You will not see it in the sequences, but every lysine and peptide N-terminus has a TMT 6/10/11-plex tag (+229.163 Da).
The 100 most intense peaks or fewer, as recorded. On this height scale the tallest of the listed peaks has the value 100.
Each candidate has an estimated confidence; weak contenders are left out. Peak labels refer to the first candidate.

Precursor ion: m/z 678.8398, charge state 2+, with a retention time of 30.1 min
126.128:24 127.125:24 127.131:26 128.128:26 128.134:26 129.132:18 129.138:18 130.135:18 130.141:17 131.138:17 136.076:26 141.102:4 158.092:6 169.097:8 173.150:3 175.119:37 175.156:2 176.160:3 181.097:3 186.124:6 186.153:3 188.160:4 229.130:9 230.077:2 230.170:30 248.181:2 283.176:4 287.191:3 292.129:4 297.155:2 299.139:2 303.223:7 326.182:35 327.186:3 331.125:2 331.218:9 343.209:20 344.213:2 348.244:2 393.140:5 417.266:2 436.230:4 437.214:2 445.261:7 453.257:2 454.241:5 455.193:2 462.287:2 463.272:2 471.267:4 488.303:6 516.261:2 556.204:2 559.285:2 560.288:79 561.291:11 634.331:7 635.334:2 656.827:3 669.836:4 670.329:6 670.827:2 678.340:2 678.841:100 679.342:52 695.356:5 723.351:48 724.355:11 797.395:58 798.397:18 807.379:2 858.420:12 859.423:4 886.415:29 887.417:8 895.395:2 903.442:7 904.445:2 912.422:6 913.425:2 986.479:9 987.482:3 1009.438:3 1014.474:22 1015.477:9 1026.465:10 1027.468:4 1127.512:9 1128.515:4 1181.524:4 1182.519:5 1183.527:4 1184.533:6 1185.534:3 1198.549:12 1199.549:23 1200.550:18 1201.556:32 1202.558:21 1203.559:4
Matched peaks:
| m/z | ion |
|---|---|
| 126.128 | reporter |
| 127.125 | reporter |
| 127.131 | reporter |
| 128.128 | reporter |
| 128.134 | reporter |
| 129.132 | reporter |
| 129.138 | reporter |
| 130.135 | reporter |
| 130.141 | reporter |
| 131.138 | reporter |
| 136.076 | immonium Y |
| 141.102 | int(PA-CO) |
| 158.092 | y1-NH3 |
| 169.097 | int(PA) |
| 175.119 | y1 |
| 229.130 | y2-NH3 |
| 230.077 | int(ND) |
| 230.170 | cleaved tag |
| 292.129 | int(YQ) |
| 297.155 | int(QPA) |
| 303.223 | a1 |
| 326.182 | y3-NH3 |
| 327.186 | y3-NH3 isotope |
| 331.218 | b1 |
| 343.209 | y3 |
| 344.213 | y3 isotope |
| 393.140 | int(NDY) |
| 417.266 | a2 |
| 445.261 | b2 |
| 453.257 | y4-H2O |
| 454.241 | y4-NH3 |
| 455.193 | int(YYQ) |
| 471.267 | y4 |
| 556.204 | int(NDYY) |
| 560.288 | b3 |
| 561.291 | b3 isotope |
| 634.331 | y5 |
| 635.334 | y5 isotope |
| 669.836 | p-H2O^2 |
| 670.329 | p-NH3^2 |
| 670.827 | p-NH3^2 isotope |
| 678.841 | p^2 |
| 679.342 | p^2 isotope |
| 695.356 | a4 |
| 723.351 | b4 |
| 724.355 | b4 isotope |
| 797.395 | y6 |
| 798.397 | y6 isotope |
| 858.420 | a5 |
| 859.423 | a5 isotope |
| 886.415 | b5 |
| 887.417 | b5 isotope |
| 895.395 | y7-NH3 |
| 912.422 | y7 |
| 913.425 | y7 isotope |
| 986.479 | a6 |
| 987.482 | a6 isotope |
| 1009.438 | y8-NH3 |
| 1014.474 | b6 |
| 1015.477 | b6 isotope |
| 1026.465 | y8 |
| 1027.468 | y8 isotope |
Likeliest peptide: TNDYYQPAR
Certainty: very high
Precursor error: -1.6 ppm | Share of listed intensity explained: 82% | Backbone bonds with an ion: 7 of 8 | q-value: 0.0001 | Organism: Drosophila melanogaster | Measured neutral mass: 1355.665 Da | Stretches of unproven order: P7-A8

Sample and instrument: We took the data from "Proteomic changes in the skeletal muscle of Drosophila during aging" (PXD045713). Taxonomy: Drosophila melanogaster. The peptides result from digestion with trypsin. Fragmentation by HCD; spectra measured on Orbitrap Fusion.